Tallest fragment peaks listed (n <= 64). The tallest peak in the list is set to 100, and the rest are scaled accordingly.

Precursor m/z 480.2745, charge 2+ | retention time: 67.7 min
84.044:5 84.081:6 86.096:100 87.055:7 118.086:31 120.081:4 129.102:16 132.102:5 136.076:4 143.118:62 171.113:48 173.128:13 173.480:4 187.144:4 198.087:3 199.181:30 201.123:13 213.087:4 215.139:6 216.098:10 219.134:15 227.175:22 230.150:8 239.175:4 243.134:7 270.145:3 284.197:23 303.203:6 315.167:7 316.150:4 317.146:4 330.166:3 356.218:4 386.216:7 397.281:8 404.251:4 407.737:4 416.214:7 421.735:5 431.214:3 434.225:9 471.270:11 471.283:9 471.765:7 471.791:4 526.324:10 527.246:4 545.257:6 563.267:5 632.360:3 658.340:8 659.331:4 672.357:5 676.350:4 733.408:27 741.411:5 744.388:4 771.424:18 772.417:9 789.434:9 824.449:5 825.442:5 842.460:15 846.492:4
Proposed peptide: AVLLETNTV
Chance of being right: 99%
Elemental formula: C42H74N10O15 | Error: +1.0 ppm | Protein match: Telomere-associated protein RIF1 (RIF1, Q5UIP0) | Protein positions: 1365-1373 | Taxon: Homo sapiens | Observed mass: 958.534 Da
Annotated peaks: immonium E-H2O (84.044), immonium L/I (86.096), immonium N (87.055), y1 (118.086), a2 (143.118), b2 (171.113), int(TN-H2O) (198.087), y2-H2O (201.123), int(LE-CO) (215.139), int(TN) (216.098), y2 (219.134), int(LE) (243.134), b3 (284.197), y3-H2O (315.167), y3-NH3 (316.150), int(TNT) (317.146), int(LLE) (356.218), b4 (397.281), y4-H2O (416.214), y4 (434.225), precursor-H2O 2+ (471.270), precursor-NH3 2+ (471.765), b5 (526.324), y5-H2O (545.257), y5 (563.267), y6-H2O (658.340), y6-NH3 (659.331), y6 (676.350), b7 (741.411), y7-H2O (771.424), y7 (789.434), b8-H2O (824.449), b8-NH3 (825.442), b8 (842.460)
Probable co-eluting peptide: ILTDITKGV (2+), giving b2 (227.175), y3 (303.203), y4 (404.251), y6 (632.360), y7 (733.408), y8 (846.492)

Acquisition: Sample organism: Homo sapiens. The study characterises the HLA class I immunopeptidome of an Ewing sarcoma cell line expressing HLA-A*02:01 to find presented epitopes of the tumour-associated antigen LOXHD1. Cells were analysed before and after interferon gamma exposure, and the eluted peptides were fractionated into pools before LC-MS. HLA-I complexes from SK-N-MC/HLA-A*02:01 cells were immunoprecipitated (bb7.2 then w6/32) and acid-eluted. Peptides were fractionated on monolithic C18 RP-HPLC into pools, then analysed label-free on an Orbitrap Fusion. Experimental condition: run type: fraction series; strain: SK-N-MC expressing HLA-A*02:01; material: cells; health: Ewing sarcoma; treatment: interferon gamma; dose: 100 IU/mL; time: 24 h; extract: HLA class I peptides (bb7.2 immunoprecipitation); fraction: 8. Which protease was used? None; the peptides were measured undigested. Acquired on Orbitrap Fusion with HCD.